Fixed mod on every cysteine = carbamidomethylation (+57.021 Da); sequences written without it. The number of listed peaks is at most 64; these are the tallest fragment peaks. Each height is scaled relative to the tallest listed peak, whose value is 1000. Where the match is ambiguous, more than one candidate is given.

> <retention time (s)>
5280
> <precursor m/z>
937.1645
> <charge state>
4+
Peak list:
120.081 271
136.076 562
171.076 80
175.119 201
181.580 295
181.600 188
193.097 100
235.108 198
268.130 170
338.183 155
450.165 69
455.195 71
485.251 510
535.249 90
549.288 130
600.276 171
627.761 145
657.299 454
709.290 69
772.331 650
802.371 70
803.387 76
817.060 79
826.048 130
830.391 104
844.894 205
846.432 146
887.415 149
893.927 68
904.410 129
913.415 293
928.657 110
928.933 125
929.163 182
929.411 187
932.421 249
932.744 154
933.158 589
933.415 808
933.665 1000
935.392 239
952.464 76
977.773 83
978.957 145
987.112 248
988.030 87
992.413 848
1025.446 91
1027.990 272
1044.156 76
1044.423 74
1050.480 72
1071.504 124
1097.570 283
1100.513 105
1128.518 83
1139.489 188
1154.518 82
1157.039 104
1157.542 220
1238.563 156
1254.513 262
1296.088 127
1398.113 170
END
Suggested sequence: no reliable match
Neutral mass: 3744.629 Da

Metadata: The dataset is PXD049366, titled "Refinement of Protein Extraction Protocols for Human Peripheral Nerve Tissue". Species: Homo sapiens. Conditions of this sample: material: sural nerve tissue, fresh frozen; extract: 8 M urea, Bioruptor sonication. The protein sample was treated with trypsin for digestion. MS2 spectra: HCD, acquired on Orbitrap Eclipse.